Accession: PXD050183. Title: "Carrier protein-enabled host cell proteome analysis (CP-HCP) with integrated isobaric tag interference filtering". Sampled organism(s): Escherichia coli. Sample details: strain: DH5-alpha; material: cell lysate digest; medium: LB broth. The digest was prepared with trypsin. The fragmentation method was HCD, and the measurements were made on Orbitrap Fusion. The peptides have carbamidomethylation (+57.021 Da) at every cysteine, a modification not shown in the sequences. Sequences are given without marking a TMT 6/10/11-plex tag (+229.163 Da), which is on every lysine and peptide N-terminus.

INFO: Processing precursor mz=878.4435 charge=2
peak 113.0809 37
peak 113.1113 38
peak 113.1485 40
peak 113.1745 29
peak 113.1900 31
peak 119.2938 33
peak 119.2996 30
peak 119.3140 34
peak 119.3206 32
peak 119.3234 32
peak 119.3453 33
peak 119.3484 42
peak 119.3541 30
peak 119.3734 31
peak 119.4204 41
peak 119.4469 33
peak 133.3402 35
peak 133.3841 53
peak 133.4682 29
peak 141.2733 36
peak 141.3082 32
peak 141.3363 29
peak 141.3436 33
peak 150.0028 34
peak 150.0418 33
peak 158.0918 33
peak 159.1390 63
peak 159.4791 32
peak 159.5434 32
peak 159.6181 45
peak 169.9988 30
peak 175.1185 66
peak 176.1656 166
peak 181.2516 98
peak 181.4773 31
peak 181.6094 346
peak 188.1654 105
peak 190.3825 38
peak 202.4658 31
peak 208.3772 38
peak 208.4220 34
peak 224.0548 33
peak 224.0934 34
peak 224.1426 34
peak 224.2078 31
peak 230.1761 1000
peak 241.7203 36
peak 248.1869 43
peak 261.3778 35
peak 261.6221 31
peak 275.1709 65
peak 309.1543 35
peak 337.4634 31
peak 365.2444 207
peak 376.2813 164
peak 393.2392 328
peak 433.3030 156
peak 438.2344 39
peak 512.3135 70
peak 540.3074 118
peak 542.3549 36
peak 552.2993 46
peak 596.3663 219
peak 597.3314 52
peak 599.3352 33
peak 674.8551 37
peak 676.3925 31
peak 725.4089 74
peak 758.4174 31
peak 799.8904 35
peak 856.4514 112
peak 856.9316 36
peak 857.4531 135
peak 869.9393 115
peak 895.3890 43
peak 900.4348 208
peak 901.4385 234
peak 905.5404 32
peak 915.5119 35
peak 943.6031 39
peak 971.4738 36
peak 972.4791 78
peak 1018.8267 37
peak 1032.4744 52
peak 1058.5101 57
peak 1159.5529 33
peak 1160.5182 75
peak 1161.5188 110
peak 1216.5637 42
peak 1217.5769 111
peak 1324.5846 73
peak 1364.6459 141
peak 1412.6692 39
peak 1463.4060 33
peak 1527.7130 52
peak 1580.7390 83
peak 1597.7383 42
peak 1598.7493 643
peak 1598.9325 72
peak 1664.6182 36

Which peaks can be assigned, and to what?
365.24 [a(1)], 376.28 [y(1)], 393.24 [b(1)], 433.30 [y(2)], 512.31 [a(2)], 540.31 [b(2)], 596.37 [y(3)], 597.33 [b(3)], 725.41 [y(4)], 856.45 [y(5)], 869.94 [prec-17^2+], 900.43 [b(6)], 901.44 [b(6) isotope], 971.47 [y(6)], 1058.51 [y(7)], 1159.55 [y(8)], 1160.52 [b(8)], 1216.56 [y(9)]

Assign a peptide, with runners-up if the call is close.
{"YFGTSDMEYGK": "99%"}

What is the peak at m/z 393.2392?
m/z 393.2392: b(1), the first residue (Y), charge 1+.

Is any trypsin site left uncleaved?
Zero missed sites.

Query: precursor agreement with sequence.
The computed m/z is 878.4368; the error is therefore +7.6 ppm.